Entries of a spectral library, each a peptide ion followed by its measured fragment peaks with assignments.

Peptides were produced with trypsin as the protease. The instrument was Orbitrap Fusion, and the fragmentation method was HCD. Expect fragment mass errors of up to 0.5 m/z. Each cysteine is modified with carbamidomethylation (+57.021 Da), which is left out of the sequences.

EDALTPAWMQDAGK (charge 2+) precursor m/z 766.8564
- 1003.5 999 [y9]
- 1004.6 478 [y9 isotope]
- 316.2 431 [b3]
- 1104.5 430 [y10]
- 646.6 309
- 383.2 264
- 411.1 223 [b4-H2O]
- 783.7 207
- 245.0 200 [b2]
- 552.8 173 [y10++]
- 417.4 166
- 530.4 161 [b5]
- 1144.6 160
- 272.2 147
- 274.9 146
- 908.0 138
- 665.6 137
- 996.7 135
- 217.1 124 [a2]
- 215.1 122
- 757.7 122 [p-H2O++]
- 254.0 120
- 546.1 120
- 409.7 119
- 614.3 118
- 587.3 115
- 650.7 114
- 1020.0 112
- 871.7 111
- 129.0 110 [y1-H2O]
- 835.2 110 [y7]
- 736.1 108
- 603.6 108
- 227.1 108 [b2-H2O]
- 469.9 107
- 836.7 107
- 619.2 106
- 971.0 105
- 729.4 104
- 317.5 104
- 406.2 104
- 270.1 102
- 627.2 102 [b6]
- 649.4 101 [y6]
- 906.4 100 [y8]
- 609.9 100
- 880.6 100
- 985.5 99
- 863.3 98
- 136.1 97
- 537.2 97
- 494.3 95
- 811.2 94
- 529.1 94
- 518.2 94 [y5]
- 489.1 93
- 395.4 93
- 1042.7 92
- 535.7 92
- 1143.5 92 [b10]
- 1275.6 91
- 471.9 90
- 390.3 90 [y4]
- 300.2 88
- 507.4 87
- 698.4 87 [b7]
- 707.5 86
- 794.3 85
- 556.0 84
- 506.3 84
- 303.0 82
- 1088.3 82
- 755.9 82
- 484.3 82
- 1038.1 82
- 476.0 81
- 801.2 81
- 711.5 80
- 371.2 79
- 218.2 78
- 502.4 77
- 169.2 77
- 512.4 77 [b5-H2O]
- 1013.4 76
- 559.8 75
- 130.1 75
- 958.3 74
- 457.2 74
- 379.1 74
- 401.3 74 [a4]
- 276.1 73
- 922.4 73
- 345.4 72
- 612.6 72
- 499.1 72
- 1214.7 72
- 731.3 71
- 977.4 71
- 974.5 71
- 519.2 71
Est. probability: 99%

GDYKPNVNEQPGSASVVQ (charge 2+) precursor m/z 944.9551
- 1145.4 999 [b10]
- 246.1 717 [y2]
- 852.5 605
- 1193.0 593
- 744.4 582 [y8]
- 129.1 525 [y1-H2O]
- 147.1 500 [y1]
- 830.1 497
- 836.4 412
- 561.1 383 [b5]
- 907.0 349
- 742.0 340
- 682.3 335
- 858.1 330
- 828.5 315
- 926.9 294
- 801.5 286
- 758.0 283
- 685.9 244
- 712.3 243
- 745.4 239 [y8 isotope]
- 598.3 237
- 772.7 230
- 782.8 229
- 810.6 228
- 676.3 224
- 671.5 224
- 684.8 212
- 804.3 208
- 699.1 207
- 705.1 205
- 1146.5 202 [b10 isotope]
- 774.2 198 [b7]
- 756.8 197
- 743.4 194
- 686.9 190
- 729.2 188
- 635.3 178
- 706.5 174
- 681.7 170
- 790.5 168
- 796.8 162
- 481.2 161
- 727.2 156
- 616.3 155
- 775.9 152
- 580.3 152
- 806.6 150
- 596.3 150
- 680.2 147
- 668.7 146
- 872.1 145
- 818.2 144
- 784.0 142
- 691.8 142
- 781.6 140
- 715.3 140
- 824.0 140
- 642.1 138
- 665.6 138
- 631.3 137
- 689.3 136
- 463.0 136
- 813.5 135
- 777.2 134
- 612.7 133
- 1061.7 128
- 584.9 128
- 771.3 128
- 292.1 127
- 760.9 127
- 726.0 127
- 694.4 126
- 577.8 125
- 1643.8 125 [b16]
- 738.4 124
- 554.1 123
- 1005.2 123
- 730.6 121
- 550.9 120
- 764.2 120
- 667.3 118
- 768.6 117
- 1017.3 117 [b9]
- 1128.5 117 [b10-NH3]
- 711.2 116
- 719.2 116
- 311.2 116
- 849.0 115
- 814.4 115
- 753.2 115
- 204.2 114
- 683.5 114
- 714.0 112
- 994.4 112
- 651.6 111
- 758.6 110
- 845.4 109
- 130.0 109
- 648.3 109
Est. probability: 99%